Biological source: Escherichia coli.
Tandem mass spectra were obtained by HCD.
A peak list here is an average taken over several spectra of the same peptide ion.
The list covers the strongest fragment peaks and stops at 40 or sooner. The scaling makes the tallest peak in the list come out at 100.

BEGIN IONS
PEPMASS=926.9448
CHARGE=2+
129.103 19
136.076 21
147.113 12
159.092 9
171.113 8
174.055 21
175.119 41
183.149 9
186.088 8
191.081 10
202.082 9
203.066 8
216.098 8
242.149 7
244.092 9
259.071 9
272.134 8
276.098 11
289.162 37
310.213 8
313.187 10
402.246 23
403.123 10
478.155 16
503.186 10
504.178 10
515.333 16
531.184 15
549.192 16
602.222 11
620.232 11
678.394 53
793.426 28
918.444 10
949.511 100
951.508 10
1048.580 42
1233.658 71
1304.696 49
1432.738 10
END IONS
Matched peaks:
175.119: y1 +R
289.162: y2 +N
402.246: y3 +I
515.333: y4 +L
678.394: y5 +Y
793.426: y6 +D
949.511: y8 +GV
1048.580: y9 +V
1233.658: y11 +GQ
1304.696: y12 +A
1432.738: y14 +GA
203.066: b2 +DS
478.155: b4 +W(+31.99)G
549.192: b5 +A
620.232: b6 +A
272.134: y2-NH3
403.123: b3-H2O
531.184: b5-H2O
602.222: b6-H2O
186.088: int GQ
276.098: int W(+31.99)G
136.076: immonium Y
159.092: immonium W
First choice: DSW(+31.99)GAAGQVGVDYLINR
Match probability: 99%
Modified residues: dioxidation on W3
Chemical formula: C80H121N23O28
Calculated mass: 1851.8751 Da
From protein: Outer membrane protein W (ompW, P0A915)